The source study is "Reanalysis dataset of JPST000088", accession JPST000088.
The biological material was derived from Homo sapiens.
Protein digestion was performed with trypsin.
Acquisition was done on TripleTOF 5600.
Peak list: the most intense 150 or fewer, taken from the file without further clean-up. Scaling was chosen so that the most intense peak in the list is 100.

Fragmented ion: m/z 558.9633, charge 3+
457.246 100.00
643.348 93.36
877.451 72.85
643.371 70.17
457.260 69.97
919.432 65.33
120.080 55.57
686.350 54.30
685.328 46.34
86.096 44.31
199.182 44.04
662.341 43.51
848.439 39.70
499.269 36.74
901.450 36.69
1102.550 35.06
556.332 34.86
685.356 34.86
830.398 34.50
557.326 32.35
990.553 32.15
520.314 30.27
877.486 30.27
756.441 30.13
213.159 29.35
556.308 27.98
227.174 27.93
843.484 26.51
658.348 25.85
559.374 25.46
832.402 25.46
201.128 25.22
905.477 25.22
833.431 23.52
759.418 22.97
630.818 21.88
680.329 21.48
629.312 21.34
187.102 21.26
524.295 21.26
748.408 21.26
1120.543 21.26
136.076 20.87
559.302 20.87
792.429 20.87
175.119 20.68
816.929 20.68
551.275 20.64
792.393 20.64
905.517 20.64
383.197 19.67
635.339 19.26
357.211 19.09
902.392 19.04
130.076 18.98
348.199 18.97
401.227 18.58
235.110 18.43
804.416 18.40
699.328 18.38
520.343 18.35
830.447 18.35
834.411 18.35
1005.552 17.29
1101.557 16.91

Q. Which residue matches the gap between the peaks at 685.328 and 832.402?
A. Delta = 147.074; match: phenylalanine (F) (residue mass 147.068).

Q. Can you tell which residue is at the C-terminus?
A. Residue: arginine (R).

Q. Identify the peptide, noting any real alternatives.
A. RGWVGEFSLSVGPQR (confidence 99%)

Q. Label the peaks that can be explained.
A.
86.096 → Imm-L/I
120.080 → Imm-F
175.119 → y1
357.211 → int. LSVG
383.197 → y3-NH3
457.246 → y4
499.269 → b4
551.275 → b10-H2O 2+
556.308 → b5
629.312 → b12-H2O 2+
643.348 → y6
685.328 → b6
756.441 → y7
832.402 → b7
843.484 → y8
902.392 → b8-NH3
919.432 → b8
990.553 → y9
1101.557 → b10-H2O
1102.550 → b10-NH3

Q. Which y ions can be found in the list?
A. y1, y4, y6, y7, y8 and y9.

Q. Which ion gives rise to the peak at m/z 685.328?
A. The peak at m/z 685.328 is b6: the first 6 residues (RGWVGE), charge 1+.

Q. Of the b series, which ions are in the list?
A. b4, b5, b6, b7 and b8.